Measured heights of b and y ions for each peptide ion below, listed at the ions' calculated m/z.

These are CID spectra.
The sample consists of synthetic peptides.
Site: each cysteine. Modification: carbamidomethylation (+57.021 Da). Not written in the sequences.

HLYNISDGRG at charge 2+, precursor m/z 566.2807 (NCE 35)
- 251.150:52 = b2
- 289.162:30 = y3
- 404.189:3 = y4
- 414.214:7 = b3
- 491.221:17 = y5
- 528.257:10 = b4
- 604.305:6 = y6
- 641.341:9 = b5
- 718.348:21 = y7
- 728.373:3 = b6
- 843.400:24 = b7
- 881.411:100 = y8
- 994.495:16 = y9

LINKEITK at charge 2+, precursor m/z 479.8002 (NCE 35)
- 147.113:3 = y1
- 227.175:16 = b2
- 248.160:7 = y2
- 341.218:4 = b3
- 361.245:9 = y3
- 366.716:36 = y6^2
- 406.747:1 = b7^2
- 423.258:29 = y7^2
- 469.313:2 = b4
- 490.287:8 = y4
- 598.356:6 = b5
- 618.382:11 = y5
- 711.440:8 = b6
- 732.425:100 = y6
- 812.488:11 = b7
- 845.509:4 = y7

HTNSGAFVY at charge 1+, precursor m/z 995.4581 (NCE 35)
- 353.157:1 = b3
- 440.189:2 = b4
- 497.210:2 = b5
- 568.247:11 = b6
- 715.316:27 = b7
- 757.352:3 = y7
- 814.384:100 = b8
- 858.399:2 = y8

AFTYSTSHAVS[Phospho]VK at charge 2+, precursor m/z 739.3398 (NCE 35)
- 219.113:5 = b2
- 246.181:12 = y2
- 320.160:23 = b3
- 360.676:4 = y6^2
- 404.192:3 = y7^2
- 413.180:100 = y3
- 448.201:10 = b8^2
- 454.716:6 = y8^2
- 483.224:13 = b4
- 498.232:11 = y9^2
- 512.248:24 = y4
- 533.254:6 = b10^2
- 570.256:14 = b5
- 579.763:15 = y10^2
- 583.285:18 = y5
- 616.753:8 = b11^2
- 630.287:68 = y11^2
- 666.287:18 = b12^2
- 671.304:10 = b6
- 703.821:71 = y12^2
- 720.344:26 = y6
- 807.376:31 = y7
- 895.394:16 = b8
- 908.424:28 = y8
- 966.432:18 = b9
- 995.456:29 = y9
- 1065.500:70 = b10
- 1158.519:12 = y10
- 1232.498:1 = b11
- 1259.567:9 = y11
- 1331.567:8 = b12
- 1406.635:1 = y12

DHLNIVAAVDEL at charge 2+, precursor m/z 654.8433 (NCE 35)
- 253.093:1 = b2
- 261.145:5 = y2
- 366.177:2 = b3
- 376.171:27 = y3
- 382.208:3 = b7^2
- 417.727:9 = b8^2
- 467.261:21 = b9^2
- 475.240:23 = y4
- 480.220:4 = b4
- 524.775:38 = b10^2
- 546.277:23 = y5
- 589.296:93 = b11^2
- 593.304:23 = b5
- 597.330:15 = y11^2
- 617.314:33 = y6
- 692.373:40 = b6
- 716.383:13 = y7
- 763.410:36 = b7
- 829.467:2 = y8
- 834.447:63 = b8
- 933.515:100 = b9
- 943.509:1 = y9
- 1048.542:16 = b10
- 1177.585:10 = b11

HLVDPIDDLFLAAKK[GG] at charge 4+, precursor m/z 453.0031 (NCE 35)
- 230.648:3 = y3^2
- 233.126:2 = b4^2
- 261.156:5 = y1
- 281.653:7 = b5^2
- 322.708:1 = y5^2
- 338.195:35 = b6^2
- 350.219:2 = b3
- 378.877:10 = y9^3
- 389.251:2 = y2
- 395.708:20 = b7^2
- 460.288:4 = y3
- 465.246:13 = b4
- 510.298:12 = y8^2
- 531.325:8 = y4
- 562.298:49 = b5
- 567.811:100 = y9^2
- 583.298:1 = b10^2
- 624.353:2 = y10^2
- 644.409:7 = y5
- 675.382:8 = b6
- 791.477:2 = y6
- 905.436:1 = b8

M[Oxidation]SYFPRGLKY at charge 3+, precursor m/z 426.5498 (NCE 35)
- 182.081:11 = y1
- 235.075:6 = b2
- 310.176:2 = y2
- 367.221:21 = y6^2
- 398.138:100 = b3
- 399.684:29 = b6^2
- 440.756:15 = y7^2
- 522.287:25 = y8^2
- 548.784:8 = b9^2
- 565.803:12 = y9^2
- 636.383:4 = y5